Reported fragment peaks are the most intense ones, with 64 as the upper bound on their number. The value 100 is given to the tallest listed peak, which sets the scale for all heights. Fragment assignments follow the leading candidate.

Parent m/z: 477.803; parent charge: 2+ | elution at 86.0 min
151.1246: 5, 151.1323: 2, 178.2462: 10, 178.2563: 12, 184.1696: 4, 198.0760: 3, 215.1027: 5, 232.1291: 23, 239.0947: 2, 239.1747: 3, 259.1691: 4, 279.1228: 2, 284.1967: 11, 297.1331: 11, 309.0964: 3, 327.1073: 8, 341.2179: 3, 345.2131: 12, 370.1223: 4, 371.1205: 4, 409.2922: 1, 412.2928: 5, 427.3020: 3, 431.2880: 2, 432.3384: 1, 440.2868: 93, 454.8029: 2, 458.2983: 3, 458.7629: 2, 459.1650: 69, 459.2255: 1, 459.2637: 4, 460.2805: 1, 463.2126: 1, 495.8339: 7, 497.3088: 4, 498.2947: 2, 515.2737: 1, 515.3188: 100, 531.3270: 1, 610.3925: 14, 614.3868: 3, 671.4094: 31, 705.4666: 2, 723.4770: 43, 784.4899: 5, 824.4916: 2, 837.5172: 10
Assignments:
- y5, 515.3188
- b5, 440.2868
- b8, 723.4770
- y7, 671.4094
- y2, 232.1291
- b7, 610.3925
- y3, 345.2131
- b3, 284.1967
- b9, 837.5172
- y8, 784.4899
- a5, 412.2928
- y2-17, 215.1027
- b6, 497.3088
- y4, 458.2983
- b4, 341.2179
- y6, 614.3868
- b8-18, 705.4666
- y5-17, 498.2947
Call: GLIGVGLINV
How sure: 99%
Calculated mass: 953.5910 Da; Bond coverage: 8 of 9; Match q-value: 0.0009; Source protein: Protein strawberry notch homolog 1 (SBNO1, A3KN83); Location: 1078-1087; Precursor neutral mass: 953.591 Da; Stretches of unproven order: G1-L2

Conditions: Sample species: Homo sapiens. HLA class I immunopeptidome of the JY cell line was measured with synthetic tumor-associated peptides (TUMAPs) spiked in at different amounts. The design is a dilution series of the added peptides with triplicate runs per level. Experimental condition: strain: JY cell line. The peptides were measured without protease digestion. Fragmentation | CID.